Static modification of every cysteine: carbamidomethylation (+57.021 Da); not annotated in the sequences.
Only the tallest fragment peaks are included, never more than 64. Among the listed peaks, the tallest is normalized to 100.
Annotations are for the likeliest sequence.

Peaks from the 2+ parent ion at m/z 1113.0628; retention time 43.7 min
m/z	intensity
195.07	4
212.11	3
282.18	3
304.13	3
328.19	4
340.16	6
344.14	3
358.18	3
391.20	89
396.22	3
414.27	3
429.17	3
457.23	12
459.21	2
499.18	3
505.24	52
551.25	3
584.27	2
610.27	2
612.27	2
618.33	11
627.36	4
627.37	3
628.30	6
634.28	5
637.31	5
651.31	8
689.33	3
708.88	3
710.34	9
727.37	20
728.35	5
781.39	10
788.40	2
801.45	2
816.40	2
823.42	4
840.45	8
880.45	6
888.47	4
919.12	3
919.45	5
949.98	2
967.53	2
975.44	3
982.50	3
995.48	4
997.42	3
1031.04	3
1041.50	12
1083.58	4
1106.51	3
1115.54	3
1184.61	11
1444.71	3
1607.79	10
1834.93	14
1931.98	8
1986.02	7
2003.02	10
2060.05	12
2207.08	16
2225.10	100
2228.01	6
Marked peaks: y4+ at 391.20 | y5+ +N at 505.24 | y6+ +I at 618.33 | y7+ +Y at 781.39 | y9+ +PY at 1041.50 | b3+ +VDL at 328.19 | b4+ +E at 457.23 | b6+ +GN at 628.30 | b7+ +V at 727.37 | b8+ +I at 840.45 | b10+ +DK at 1083.58 | b11+ +T at 1184.61 | b13+ +PY at 1444.71 | b14+ +Y at 1607.79 | b16+ +IN at 1834.93 | b17+ +P at 1931.98 | b18+ +A at 2003.02 | b19+ +G at 2060.05 | b6-H2O+ at 610.27 | b7-NH3+ at 710.34 | b8-NH3+ at 823.42 | b18-NH3+ at 1986.02 | precursor+ at 2225.10 | int. NP at 212.11 | int. NPAG at 340.16 | int. PYYIN at 651.31
Suggested sequence: VDLEGNVIDKTPYYINPAGF
Match probability: 0.99
PTMs: none
Monoisotopic mass: 2224.1052 Da
Mass error: +2.6 ppm
Bond coverage: 14 of 19
Source protein: Putative aldolase class 2 protein CC_1201 (CC_1201, Q9A8Z4)
Residues: 77-96
Species: Caulobacter vibrioides
Order not shown by the fragments: V1-L3, G5-N6, D9-K10, P12-Y13

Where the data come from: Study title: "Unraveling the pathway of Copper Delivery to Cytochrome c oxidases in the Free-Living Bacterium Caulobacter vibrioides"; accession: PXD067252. organism=Caulobacter vibrioides NA1000. Sample conditions: strain: NA1000; material: whole cells. Proteolysis: trypsin. Which instrument? timsTOF Pro.